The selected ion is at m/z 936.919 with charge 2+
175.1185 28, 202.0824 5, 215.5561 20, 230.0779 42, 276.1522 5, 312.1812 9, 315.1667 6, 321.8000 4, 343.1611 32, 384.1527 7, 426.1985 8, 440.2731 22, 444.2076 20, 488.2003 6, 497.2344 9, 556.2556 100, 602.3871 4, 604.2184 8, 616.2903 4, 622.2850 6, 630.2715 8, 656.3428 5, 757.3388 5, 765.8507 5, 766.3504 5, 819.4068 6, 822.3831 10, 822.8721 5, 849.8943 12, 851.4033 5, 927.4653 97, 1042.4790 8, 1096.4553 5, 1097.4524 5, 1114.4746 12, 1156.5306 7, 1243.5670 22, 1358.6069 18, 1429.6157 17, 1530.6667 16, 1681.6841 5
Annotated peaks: y(8) at 927.4653, b(2) at 230.0779, b(3) at 343.1611, y(1) at 175.1185, y(11) at 1243.5670, y(3) at 440.2731, b(4) at 444.2076, y(12) at 1358.6069, y(13) at 1429.6157, y(14) at 1530.6667, y(15)^2 at 822.3831, b(5)-18 at 497.2344, y(2) at 312.1812, b(4)-18 at 426.1985, b(6) at 630.2715, y(9) at 1042.4790, y(10) at 1156.5306, a(3) at 315.1667, internal PSSTD at 488.2003, y(11)^2 at 622.2850, y(14)^2 isotope at 766.3504, y(14)-17^2 at 757.3388, a(2) at 202.0824, y(14)^2 at 765.8507, y(5) at 656.3428, b(16)-17 at 1681.6841, internal PSSTDK at 616.2903
Peptide call: NDITADSNDPSSTDKHR
Match confidence: very strong
Share of listed intensity explained: 68% | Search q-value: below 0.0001 | From protein: MKIAA3013 protein (Scaf11, Q6ZPE9) | Protein positions: 1053-1069

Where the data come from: Organism of origin: Mus musculus. Digest: trypsin. The mass spectrometer used was Q Exactive HF-X, with HCD as the fragmentation method.